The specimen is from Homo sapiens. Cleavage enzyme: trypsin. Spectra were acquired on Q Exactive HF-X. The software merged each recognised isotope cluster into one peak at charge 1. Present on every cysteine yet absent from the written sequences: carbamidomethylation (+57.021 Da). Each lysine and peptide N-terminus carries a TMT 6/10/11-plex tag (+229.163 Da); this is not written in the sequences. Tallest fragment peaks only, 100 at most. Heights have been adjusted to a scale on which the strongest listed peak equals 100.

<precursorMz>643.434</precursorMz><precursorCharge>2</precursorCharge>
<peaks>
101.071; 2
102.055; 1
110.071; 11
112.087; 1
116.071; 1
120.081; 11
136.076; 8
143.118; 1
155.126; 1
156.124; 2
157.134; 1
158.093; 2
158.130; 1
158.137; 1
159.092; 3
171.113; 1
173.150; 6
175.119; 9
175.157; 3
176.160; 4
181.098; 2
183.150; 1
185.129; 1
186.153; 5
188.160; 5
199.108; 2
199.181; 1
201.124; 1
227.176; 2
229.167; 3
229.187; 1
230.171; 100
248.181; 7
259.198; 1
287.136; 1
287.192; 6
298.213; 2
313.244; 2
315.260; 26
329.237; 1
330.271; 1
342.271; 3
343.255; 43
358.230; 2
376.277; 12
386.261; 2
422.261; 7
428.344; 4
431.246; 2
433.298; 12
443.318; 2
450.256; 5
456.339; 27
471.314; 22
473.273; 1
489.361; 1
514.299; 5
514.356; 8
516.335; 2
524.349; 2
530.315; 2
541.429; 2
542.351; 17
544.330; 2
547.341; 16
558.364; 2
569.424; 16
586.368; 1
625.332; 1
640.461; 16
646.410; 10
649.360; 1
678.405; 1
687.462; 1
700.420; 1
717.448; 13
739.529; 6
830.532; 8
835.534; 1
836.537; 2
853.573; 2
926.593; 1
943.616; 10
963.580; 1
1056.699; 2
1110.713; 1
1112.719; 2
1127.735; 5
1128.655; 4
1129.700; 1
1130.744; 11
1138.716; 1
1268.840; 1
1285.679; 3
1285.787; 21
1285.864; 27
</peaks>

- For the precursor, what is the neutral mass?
  Using (m/z − 1.00728) × 2, the mass is 1284.853 Da.

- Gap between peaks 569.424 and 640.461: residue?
  Observed 71.037, residue mass 71.037, matched to alanine (A).

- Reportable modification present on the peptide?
  Negative.

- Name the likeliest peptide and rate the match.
  ILLAVNGK (confidence 99%)

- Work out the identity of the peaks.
  * 230.171 = whole tag
* 298.213 = int(LLA)
* 315.260 = a1
* 343.255 = b1
* 376.277 = y1
* 428.344 = a2
* 433.298 = y2
* 456.339 = b2
* 530.315 = y3-NH3
* 541.429 = a3
* 547.341 = y3
* 569.424 = b3
* 640.461 = b4
* 646.410 = y4
* 700.420 = y5-NH3
* 717.448 = y5
* 739.529 = b5
* 830.532 = y6
* 853.573 = b6
* 926.593 = y7-NH3
* 943.616 = y7
* 1285.864 = precursor

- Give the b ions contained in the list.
  b1, b2, b3, b4, b5 and b6.